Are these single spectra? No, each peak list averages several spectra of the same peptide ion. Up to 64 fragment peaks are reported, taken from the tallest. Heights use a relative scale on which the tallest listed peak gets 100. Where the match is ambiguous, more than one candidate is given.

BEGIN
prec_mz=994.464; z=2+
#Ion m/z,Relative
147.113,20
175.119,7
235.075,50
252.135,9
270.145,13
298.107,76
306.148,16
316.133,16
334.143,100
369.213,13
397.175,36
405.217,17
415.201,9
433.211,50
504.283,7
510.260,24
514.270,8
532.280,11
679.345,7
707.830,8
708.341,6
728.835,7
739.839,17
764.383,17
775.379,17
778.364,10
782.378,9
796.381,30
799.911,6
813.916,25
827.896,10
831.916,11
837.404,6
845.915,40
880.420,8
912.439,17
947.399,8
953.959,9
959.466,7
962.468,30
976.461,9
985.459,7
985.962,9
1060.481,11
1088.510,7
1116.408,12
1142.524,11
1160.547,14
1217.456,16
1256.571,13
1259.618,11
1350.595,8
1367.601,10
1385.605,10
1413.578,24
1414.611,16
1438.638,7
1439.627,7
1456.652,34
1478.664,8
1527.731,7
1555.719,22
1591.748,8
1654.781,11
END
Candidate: M(ox)SVVVAENTEHHQLVC(triox)K [99%]
PTMs: oxidation on M1 and trioxidation on C16 | Molecular formula: C81H134N24O30S2 | Calculated monoisotopic mass: 1986.9139 Da | Cleavages seen: 13 of 16 | Organism: Escherichia coli | Residues the ladder does not order: M1-S2, T9-E10, H12-Q13
Fragment assignments: y1 (147.113) | b2 (235.075) | b3-CH4SO (270.145) | y2 (298.107) | a3 (306.148) | b3-H2O (316.133) | b3 (334.143) | b4-CH4SO (369.213) | y3 (397.175) | a4 (405.217) | b4-H2O (415.201) | b4 (433.211) | a5 (504.283) | y4 (510.260) | b5-H2O (514.270) | b5 (532.280) | y12²⁺ (728.835) | b13²⁺ (739.839) | y6 (775.379) | y13²⁺ (778.364) | b14²⁺ (796.381) | y14²⁺ (827.896) | b15-NH3²⁺ (837.404) | b15²⁺ (845.915) | y7 (912.439) | parent-CH4SO²⁺ (962.468) | parent-H2O²⁺ (985.459) | parent-H2O²⁺ iso1 (985.962) | y9 (1142.524) | y10 (1256.571) | y11-H2O (1367.601) | y11 (1385.605) | y12-H2O (1438.638) | y12-NH3 (1439.627) | y12 (1456.652) | b13 (1478.664) | y13 (1555.719) | b14 (1591.748) | y14 (1654.781)

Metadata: Organism(s): Escherichia coli. How were the ions fragmented? By HCD.